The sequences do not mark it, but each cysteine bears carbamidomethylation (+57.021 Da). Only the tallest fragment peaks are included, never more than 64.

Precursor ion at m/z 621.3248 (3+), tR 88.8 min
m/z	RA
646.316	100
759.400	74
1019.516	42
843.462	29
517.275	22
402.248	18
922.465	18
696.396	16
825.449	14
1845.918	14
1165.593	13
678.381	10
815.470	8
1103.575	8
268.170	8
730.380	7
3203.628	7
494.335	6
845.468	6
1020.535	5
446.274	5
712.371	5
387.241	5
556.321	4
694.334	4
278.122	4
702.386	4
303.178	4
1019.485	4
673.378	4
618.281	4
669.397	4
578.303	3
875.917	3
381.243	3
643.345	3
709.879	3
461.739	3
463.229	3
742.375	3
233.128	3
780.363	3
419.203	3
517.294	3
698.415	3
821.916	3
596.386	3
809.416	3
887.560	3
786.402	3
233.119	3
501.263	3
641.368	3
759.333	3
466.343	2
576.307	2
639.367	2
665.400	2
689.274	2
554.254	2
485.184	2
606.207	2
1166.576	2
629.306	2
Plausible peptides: {"GPILLSDFPYIEDVQR": "45%", "GPLLLSDFPYIEDVQR": "45%"}
Leucine and isoleucine cannot be told apart here.
Measured neutral mass: 1860.953 Da
Fragment ions for the leading candidate: {"268.170": "b3", "303.178": "y2", "402.248": "y3", "461.739": "y7 2+", "466.343": "a5", "494.335": "b5", "501.263": "y8-H2O 2+", "517.275": "y4", "618.281": "internal PYIED", "646.316": "y5", "678.381": "b7-H2O", "696.396": "b7", "742.375": "y6-NH3", "759.400": "y6", "815.470": "a8", "825.449": "b8-H2O", "843.462": "b8", "922.465": "y7", "1019.516": "y8", "1103.575": "b10", "1166.576": "y9"}

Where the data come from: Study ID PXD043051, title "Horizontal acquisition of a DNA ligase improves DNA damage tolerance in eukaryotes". The sample is from Adineta vaga. Experimental condition: material: whole animal soluble protein extract. The digesting enzyme was trypsin. Measured on timsTOF Pro.